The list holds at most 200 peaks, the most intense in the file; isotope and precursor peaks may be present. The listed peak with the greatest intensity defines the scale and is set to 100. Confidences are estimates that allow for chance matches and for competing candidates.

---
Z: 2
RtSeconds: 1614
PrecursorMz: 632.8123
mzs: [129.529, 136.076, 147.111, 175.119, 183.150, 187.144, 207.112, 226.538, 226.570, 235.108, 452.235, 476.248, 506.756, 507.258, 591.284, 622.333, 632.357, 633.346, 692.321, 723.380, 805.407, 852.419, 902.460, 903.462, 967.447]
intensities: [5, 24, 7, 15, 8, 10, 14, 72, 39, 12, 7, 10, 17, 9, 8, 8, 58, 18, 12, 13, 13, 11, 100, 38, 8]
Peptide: YAQPLTDETAR [high, 99%]
Calculated monoisotopic mass: 1263.6095 Da; Share of listed intensity explained: 49%; Bond coverage: 6 of 10; Source protein: Ferrochelatase (FOMPIDRAFT_81168, S8DP44); Residues: 93-103; Measured neutral mass: 1263.610 Da
Peaks accounted for: 136.076: Y immonium | 175.119: y_1 | 207.112: a_2 | 235.108: b_2 | 476.248: y_4 | 506.756: y_9-H2O++ | 507.258: y_9-H2O++ iso1 | 692.321: y_6 | 805.407: y_7 | 902.460: y_8 | 903.462: y_8 iso1

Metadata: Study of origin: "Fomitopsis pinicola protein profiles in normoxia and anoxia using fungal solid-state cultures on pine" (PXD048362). The sample material stems from Fomitopsis pinicola. The proteins had been digested by trypsin. MS used: Orbitrap Exploris 480.